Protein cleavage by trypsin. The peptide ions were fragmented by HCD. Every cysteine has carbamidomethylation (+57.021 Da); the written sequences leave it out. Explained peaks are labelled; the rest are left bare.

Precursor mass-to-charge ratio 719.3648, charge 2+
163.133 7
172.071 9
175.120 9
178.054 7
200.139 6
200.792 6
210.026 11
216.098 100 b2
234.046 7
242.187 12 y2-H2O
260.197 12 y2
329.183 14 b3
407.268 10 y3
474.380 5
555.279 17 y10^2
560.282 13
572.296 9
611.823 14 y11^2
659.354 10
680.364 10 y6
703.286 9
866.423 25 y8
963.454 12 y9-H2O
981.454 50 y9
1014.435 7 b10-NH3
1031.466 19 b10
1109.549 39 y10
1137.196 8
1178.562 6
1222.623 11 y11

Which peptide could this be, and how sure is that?
TNIKDGESGEFLK, probability 99%